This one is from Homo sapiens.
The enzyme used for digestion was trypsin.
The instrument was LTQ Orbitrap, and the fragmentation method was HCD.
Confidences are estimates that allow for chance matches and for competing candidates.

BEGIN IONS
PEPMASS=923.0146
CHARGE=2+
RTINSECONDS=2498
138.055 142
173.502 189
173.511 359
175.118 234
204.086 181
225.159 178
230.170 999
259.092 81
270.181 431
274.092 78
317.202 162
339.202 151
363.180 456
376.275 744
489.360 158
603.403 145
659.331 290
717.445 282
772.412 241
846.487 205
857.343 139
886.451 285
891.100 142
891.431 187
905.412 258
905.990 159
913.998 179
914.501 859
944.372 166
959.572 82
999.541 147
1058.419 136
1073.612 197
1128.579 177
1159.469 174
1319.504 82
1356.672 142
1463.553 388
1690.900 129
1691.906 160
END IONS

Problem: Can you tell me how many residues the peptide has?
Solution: Peptide length = 12 residues.

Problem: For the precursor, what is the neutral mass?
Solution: 1844.015 Da, the result of (m/z minus 1.00728) times 2.

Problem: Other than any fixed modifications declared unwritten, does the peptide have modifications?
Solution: Yes, modified as follows: a TMT 6/10/11-plex tag on the N-terminus and a TMT 6/10/11-plex tag on K12.

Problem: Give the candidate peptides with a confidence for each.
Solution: [+229.1629]-SNNNLNLENNIK[+229.1629], probability 0.99

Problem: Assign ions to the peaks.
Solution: intact tag 230.170, p-NH3++ 914.501, y1 376.275, b4 659.331, b6 886.451, y4 717.445, b5 772.412, y5 846.487, y7 1073.612, b8 1128.579, b1 317.202, y2 489.360, b7 999.541, y3 603.403, b10 1356.672, y6 959.572